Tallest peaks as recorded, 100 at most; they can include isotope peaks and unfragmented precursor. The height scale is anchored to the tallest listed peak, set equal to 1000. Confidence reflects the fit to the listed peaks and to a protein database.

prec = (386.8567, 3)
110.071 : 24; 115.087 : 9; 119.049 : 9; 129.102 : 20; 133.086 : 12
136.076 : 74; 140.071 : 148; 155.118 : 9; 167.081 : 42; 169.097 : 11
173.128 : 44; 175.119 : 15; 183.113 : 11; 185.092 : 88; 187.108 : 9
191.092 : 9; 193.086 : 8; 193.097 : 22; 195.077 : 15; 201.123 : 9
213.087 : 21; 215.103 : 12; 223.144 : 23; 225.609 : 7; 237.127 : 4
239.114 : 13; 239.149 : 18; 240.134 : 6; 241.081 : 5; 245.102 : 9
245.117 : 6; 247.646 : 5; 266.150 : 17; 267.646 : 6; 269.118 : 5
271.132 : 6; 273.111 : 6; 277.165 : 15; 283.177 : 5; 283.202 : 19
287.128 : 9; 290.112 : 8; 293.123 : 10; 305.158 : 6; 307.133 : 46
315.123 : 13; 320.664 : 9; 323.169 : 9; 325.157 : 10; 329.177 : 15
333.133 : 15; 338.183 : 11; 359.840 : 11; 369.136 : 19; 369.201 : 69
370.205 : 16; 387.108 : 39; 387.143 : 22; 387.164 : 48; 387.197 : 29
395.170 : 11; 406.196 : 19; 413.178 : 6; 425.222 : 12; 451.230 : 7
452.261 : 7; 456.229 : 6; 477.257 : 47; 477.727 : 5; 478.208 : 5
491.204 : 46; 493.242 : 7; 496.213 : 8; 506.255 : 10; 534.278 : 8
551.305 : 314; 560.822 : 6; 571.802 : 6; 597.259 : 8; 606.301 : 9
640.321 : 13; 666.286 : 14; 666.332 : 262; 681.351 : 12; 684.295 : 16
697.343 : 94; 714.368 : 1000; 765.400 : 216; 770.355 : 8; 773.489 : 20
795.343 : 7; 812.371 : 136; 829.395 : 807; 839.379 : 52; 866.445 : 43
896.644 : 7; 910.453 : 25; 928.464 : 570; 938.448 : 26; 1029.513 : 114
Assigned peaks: y2 = 338.18 | y3++ = 247.65 | y4++ = 329.18 | y5 = 714.37 | y6 = 829.40 | y7 = 928.46 | y8 = 1029.51 | y3-NH3 = 477.26 | y4-NH3 = 640.32 | y4-NH3++ = 320.66 | y5-NH3 = 697.34 | y6-NH3 = 812.37 | y6-H2O++ = 406.20 | y7-H2O = 910.45 | y8-H2O++ = 506.26 | b2-H2O = 213.09 | internal TV-CO = 173.13 | internal TV-H2O = 183.11 | internal VD-CO = 187.11 | internal TV = 201.12 | internal VD = 215.10 | Y immonium = 136.08
Sequences that fit: {"ETVDGYRRY": "99%"}
Mods: none; Formula: C50H75N15O17; Monoisotopic mass: 1157.5465 Da; Precursor mass error: +1.5 ppm; Protein's organism: Homo sapiens; Precursor neutral mass: 1157.548 Da; Residues whose order the peaks leave open: R8-Y9

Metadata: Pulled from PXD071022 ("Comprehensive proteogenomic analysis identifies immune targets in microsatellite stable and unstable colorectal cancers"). Sample species: Homo sapiens. Sample conditions: material: primary tumor tissue (large intestine); clinical group: colorectal adenocarcinoma; extract: HLA class I peptides (W6/32 immunoprecipitation). Digestion enzyme: none used. Run on Orbitrap Ascend.